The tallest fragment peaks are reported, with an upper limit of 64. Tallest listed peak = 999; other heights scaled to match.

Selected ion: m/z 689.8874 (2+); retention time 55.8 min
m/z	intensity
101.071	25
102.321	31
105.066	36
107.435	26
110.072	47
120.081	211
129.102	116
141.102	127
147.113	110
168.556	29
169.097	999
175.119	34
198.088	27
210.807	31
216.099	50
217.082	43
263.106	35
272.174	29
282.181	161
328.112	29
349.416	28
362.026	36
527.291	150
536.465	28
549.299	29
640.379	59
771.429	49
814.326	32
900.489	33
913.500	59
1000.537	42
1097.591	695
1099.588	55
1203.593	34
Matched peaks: 175.119 [y1]; 272.174 [y2]; 527.291 [y5]; 640.379 [y6]; 913.500 [y9]; 1000.537 [y10]; 1097.591 [y11]; 549.299 [y11²⁺]; 169.097 [b2]; 282.181 [b3]; 141.102 [a2]
Leading candidate: PAIPSSSVLPSAPR 99%
Modified residues: none
Molecular formula: C61H103N17O19
Monoisotopic mass: 1377.7616 Da
Error: -1.0 ppm
Intensity explained: 68%
Protein: Netrin receptor DCC (DCC, P43146)
Location: 420-433
Organism: Homo sapiens

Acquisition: The sample under study is from Homo sapiens. CSF proteins reduced (DTT), alkylated (iodoacetamide), trypsin digested; nanoUPLC C18 HSS T3 column, 120 min gradient; Q Exactive DDA Top12; Progenesis label-free quantification, Mascot search. Conditions of this sample: material: cerebrospinal fluid; method: label-free nanoLC-MS/MS, Q Exactive DDA Top12. The peptide ions were fragmented by HCD.